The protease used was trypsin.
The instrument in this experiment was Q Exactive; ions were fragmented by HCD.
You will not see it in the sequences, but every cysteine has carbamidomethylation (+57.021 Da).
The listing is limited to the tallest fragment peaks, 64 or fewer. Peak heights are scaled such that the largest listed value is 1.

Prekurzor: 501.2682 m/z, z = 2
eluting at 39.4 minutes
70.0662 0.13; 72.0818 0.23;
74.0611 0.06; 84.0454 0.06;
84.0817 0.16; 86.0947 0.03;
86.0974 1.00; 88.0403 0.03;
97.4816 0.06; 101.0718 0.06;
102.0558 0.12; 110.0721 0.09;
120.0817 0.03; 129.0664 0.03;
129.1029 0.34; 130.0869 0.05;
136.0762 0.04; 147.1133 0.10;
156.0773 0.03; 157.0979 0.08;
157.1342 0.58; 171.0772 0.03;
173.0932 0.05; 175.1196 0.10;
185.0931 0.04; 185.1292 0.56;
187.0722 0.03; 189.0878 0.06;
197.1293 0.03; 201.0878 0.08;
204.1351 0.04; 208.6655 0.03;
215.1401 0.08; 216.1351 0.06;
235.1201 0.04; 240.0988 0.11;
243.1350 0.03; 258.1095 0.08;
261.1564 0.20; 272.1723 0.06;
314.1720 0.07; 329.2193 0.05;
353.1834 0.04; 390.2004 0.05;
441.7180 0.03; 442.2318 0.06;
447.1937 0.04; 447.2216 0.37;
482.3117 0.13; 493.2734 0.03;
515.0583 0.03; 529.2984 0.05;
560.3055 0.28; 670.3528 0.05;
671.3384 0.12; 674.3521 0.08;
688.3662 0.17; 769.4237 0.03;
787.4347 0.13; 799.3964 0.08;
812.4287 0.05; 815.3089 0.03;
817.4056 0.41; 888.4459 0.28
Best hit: LAEQLGEGGK
How sure: very high
Close rivals: none
Molecular formula: C42H72N12O16 | Monoisotopic mass: 1000.5189 Da | Precursor error: +2.9 ppm | Observed mass: 1000.522 Da
Matched peaks: [(86.0974, "Imm-L/I"), (157.1342, "a2"), (185.1292, "b2"), (817.4056, "y8"), (447.2216, "y5"), (129.1029, "y1-H2O"), (560.3055, "y6"), (888.4459, "y9"), (261.1564, "y3"), (688.3662, "y7"), (84.0817, "Imm-K-NH3"), (671.3384, "y7-NH3"), (102.0558, "Imm-E"), (240.0988, "internal EQ-H2O"), (147.1133, "y1"), (799.3964, "y8-H2O"), (201.0878, "internal AE"), (258.1095, "internal EQ"), (314.1720, "b3"), (442.2318, "b4"), (84.0454, "Imm-E-H2O"), (101.0718, "Imm-Q"), (130.0869, "y1-NH3"), (670.3528, "y7-H2O"), (173.0932, "internal AE-CO"), (390.2004, "y4"), (204.1351, "y2"), (187.0722, "internal GE")]